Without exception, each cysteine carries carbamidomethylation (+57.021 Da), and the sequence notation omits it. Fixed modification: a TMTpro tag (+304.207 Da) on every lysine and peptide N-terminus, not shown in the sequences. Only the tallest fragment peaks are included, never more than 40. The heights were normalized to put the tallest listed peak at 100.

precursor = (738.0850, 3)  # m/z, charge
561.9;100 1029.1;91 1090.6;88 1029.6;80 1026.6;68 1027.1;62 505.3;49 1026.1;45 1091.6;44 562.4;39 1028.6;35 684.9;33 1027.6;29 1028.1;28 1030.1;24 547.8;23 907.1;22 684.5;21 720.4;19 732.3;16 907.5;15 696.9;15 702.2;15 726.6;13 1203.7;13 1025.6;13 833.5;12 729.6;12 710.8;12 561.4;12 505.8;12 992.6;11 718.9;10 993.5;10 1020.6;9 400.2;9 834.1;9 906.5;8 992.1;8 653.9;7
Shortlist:
- SKGQLPSGSSQFPQR (confidence 90%)
Mods: only the fixed ones | Bond coverage: 5 of 14 | Precursor neutral mass: 2211.233 Da
Labelled peaks: y3 = 400.2; b4 2+ = 505.3; b5 2+ = 561.9; b7 2+ = 653.9; prec-H2O 3+ = 732.3; b11 2+ = 833.5; y8 = 906.5; b12 2+ = 907.1; b4-NH3 = 992.6; y10 = 1090.6; y10 M+1 = 1091.6; y11 = 1203.7

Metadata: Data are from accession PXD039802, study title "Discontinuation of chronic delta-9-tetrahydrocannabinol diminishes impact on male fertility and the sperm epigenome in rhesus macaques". The sample under study is from Macaca mulatta. Conditions of this sample: run type: fraction series; material: seminal fluid; mixed conditions: pre-THC, moderate THC, heavy THC and post-discontinuation samples plus pooled reference. Digestion: trypsin. The experiment used Orbitrap Fusion as its mass spectrometer. Fragment m/z values are accurate only to about 0.5.